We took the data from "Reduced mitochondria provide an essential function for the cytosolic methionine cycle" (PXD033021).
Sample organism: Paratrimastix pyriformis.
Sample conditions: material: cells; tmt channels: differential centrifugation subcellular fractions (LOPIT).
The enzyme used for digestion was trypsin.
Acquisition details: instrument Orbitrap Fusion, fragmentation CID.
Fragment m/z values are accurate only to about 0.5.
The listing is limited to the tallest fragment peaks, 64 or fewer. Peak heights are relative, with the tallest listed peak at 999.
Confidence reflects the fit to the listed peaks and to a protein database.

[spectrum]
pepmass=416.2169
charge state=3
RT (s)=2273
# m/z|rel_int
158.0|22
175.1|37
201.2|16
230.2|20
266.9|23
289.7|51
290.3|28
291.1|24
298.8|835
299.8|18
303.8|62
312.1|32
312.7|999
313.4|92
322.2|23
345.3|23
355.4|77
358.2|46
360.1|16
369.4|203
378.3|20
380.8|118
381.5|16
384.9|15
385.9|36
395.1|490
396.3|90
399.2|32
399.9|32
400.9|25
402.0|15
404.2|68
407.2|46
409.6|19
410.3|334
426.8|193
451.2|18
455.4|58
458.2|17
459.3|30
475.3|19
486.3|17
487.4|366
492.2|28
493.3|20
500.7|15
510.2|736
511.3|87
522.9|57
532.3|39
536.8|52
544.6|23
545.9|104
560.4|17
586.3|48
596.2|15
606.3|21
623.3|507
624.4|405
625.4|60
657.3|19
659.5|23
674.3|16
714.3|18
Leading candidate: [+229.1629]-QEHLDGYR, probability 0.99
Chemical formula: C51[13C]4H84N15[15N]O17
Calculated mass: 1245.6305 Da
Share of listed intensity explained: 48%
Cleavages seen: 7 of 7
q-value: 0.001
Protein: Glycerate kinase (PAPYR_6472, A0ABQ8UHR5)
Position in protein: 78-85
Fragment matches: {"y4+": 510.2, "y5+": 623.3, "y3+": 395.1, "b2+": 487.4, "p-H2O+++": 410.3, "b4++": 369.4, "b5++": 426.8, "y6++": 380.8, "y3+ isotope": 396.3, "y4+ isotope": 511.3, "b6++": 455.4, "b7++": 536.8, "b1+": 358.2, "y1+": 175.1, "a2+": 459.3, "y4-H2O+": 492.2}